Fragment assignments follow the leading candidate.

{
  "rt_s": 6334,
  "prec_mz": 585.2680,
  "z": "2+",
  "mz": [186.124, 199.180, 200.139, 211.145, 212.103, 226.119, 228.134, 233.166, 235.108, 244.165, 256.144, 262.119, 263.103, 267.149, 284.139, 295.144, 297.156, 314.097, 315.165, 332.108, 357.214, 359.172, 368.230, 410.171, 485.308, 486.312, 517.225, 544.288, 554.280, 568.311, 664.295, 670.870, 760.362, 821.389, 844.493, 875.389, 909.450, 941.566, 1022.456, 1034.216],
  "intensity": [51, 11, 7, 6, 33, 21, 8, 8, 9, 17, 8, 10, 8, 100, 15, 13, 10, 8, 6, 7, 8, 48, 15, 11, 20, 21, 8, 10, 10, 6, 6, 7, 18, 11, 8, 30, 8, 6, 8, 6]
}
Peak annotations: 267.15 -> a2+, 186.12 -> int. GK, 359.17 -> y3+, 875.39 -> y8+, 760.36 -> y7+, 284.14 -> int. PW, 295.14 -> b2+, 410.17 -> b3+, 544.29 -> y5+, 262.12 -> y2+, 297.16 -> int. EGK-H2O, 235.11 -> int. FD-CO, 263.10 -> int. FD, 1022.46 -> y9+, 256.14 -> int. PW-CO, 314.10 -> int. DSE-H2O, 332.11 -> int. DSE, 315.17 -> int. EGK
Candidates, best first:
- FFDSEGKPWG 99%
Molecular formula: C56H72N12O16; Matched intensity: 60%; Protein: Oxidoreductase, short chain dehydrogenase/reductase family (CT1143, Q8KDB1); Protein positions: 269-278; Organism: Chlorobaculum tepidum; Precursor neutral mass: 1168.521 Da; Residues whose order the peaks leave open: S4-E5, G6-K7, W9-G10

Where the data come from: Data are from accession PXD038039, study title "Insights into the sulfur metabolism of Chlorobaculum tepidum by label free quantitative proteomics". Origin (species): Chlorobaculum tepidum TLS. Peptides were generated by digestion with trypsin. Precursor fragmentation: HCD.